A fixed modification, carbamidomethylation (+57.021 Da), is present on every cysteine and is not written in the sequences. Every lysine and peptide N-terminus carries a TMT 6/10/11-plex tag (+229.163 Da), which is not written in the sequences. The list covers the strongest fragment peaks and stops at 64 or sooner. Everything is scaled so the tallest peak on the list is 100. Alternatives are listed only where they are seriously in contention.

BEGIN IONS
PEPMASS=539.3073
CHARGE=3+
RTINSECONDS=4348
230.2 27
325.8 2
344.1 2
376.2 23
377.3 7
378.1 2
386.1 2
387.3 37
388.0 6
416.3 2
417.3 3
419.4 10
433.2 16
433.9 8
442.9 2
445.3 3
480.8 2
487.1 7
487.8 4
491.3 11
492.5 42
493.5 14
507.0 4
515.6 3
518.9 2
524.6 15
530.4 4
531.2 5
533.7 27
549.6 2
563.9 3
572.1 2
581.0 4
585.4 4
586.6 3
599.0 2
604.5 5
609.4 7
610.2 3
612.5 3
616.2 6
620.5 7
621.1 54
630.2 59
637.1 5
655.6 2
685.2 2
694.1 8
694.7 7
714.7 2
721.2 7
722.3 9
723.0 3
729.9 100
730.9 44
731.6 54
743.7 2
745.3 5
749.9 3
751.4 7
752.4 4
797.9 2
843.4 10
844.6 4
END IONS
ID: NTVLGEFIDK with a sodium ion in place of a proton (+21.982 Da) (unlocalised)
Match probability: 0.40
Next best: TREALADRGELR [0.15]
Fragment ions for the leading candidate: 344.1 b1, 376.2 y1, 377.3 y1 iso1, 417.3 a2, 433.2 b6++, 445.3 b2, 491.3 y2, 533.7 precursor-H2O+++, 604.5 y3, 621.1 b9++, 751.4 y4

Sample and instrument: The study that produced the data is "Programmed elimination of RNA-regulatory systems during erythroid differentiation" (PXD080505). Species in the dataset: Homo sapiens and Mus musculus. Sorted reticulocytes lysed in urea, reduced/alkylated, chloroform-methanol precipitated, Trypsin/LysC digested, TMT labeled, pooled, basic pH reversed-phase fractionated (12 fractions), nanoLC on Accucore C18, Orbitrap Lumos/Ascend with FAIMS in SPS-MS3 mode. Conditions of this sample: material: sorted blood reticulocytes; method: TMT multiplexed, SPS-MS3 with FAIMS; fraction: BPRP fraction 08. The proteins underwent trypsin digestion. Ions fragmented via CID. Fragment m/z values are accurate only to about 0.5.